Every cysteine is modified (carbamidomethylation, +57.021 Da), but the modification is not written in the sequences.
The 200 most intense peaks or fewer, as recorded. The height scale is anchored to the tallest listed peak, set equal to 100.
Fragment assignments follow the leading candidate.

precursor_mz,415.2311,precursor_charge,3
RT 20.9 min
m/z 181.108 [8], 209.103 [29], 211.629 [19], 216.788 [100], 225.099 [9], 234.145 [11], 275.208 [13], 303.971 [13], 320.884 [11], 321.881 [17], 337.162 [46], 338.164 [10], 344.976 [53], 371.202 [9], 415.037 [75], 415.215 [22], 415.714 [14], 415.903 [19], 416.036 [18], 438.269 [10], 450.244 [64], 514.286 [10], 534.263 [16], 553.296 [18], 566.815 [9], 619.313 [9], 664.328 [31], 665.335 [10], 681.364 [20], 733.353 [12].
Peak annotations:
181.108,a2
209.103,b2
275.208,y2
337.162,b3
338.164,b3+i
438.269,y3
450.244,b4
553.296,y4
664.328,y5-17
665.335,y5-17+i
681.364,y5
Candidates, best first:
#1 AHQIIQDYKK (confidence 0.99)
Mods: none
Calculated mass: 1242.6721 Da
Error: -0.5 ppm
Intensity explained: 37%
Cleavages seen: 7 of 9
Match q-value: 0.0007
Protein match: Sidoreflexin (sfxn1, Q6DC00)
Location: 47-56
Species: Danio rerio
Precursor neutral mass: 1242.671 Da
Residues the ladder does not order: A1-H2

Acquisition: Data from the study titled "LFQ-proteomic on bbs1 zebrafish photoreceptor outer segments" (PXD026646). Material from Danio rerio was analysed. Proteins were proteolysed with trypsin. Instrument: Q Exactive HF, HCD.